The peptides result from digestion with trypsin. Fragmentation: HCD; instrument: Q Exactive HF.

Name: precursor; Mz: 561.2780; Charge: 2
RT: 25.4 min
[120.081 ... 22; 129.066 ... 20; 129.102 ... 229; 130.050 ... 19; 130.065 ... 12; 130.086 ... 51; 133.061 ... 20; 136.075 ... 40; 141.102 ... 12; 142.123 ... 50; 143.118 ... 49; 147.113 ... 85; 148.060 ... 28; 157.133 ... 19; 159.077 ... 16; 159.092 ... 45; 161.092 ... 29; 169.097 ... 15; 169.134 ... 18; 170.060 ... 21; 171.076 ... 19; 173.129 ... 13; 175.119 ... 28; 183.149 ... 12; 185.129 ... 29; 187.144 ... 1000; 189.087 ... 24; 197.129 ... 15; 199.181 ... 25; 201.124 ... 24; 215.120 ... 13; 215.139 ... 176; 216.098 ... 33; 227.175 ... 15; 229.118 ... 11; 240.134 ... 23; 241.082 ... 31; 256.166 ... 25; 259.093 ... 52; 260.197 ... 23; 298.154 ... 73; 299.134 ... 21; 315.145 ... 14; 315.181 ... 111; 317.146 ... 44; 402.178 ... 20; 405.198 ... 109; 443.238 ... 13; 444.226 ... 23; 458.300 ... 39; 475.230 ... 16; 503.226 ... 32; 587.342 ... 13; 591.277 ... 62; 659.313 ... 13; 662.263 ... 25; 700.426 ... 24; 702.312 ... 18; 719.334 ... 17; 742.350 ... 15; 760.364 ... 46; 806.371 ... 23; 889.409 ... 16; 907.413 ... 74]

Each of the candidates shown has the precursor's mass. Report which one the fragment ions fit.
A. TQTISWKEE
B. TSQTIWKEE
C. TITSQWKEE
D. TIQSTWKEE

C, that is, TITSQWKEE.

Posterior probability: 0.99
Identified fragments:
130.050,y1-H2O
148.060,y1
159.092,imm. W
161.092,int TS-CO
171.076,int TS-H2O
187.144,a2
189.087,int TS
197.129,b2-H2O
215.139,b2
216.098,int SQ
259.093,y2-H2O
299.134,int TSQ-H2O
315.145,int QW
315.181,int WK
317.146,int TSQ
402.178,int SQW
405.198,y3
443.238,int QWK
444.226,int WKE
503.226,int TSQW
591.277,y4
702.312,y5-NH3
719.334,y5
806.371,y6
889.409,y7-H2O
907.413,y7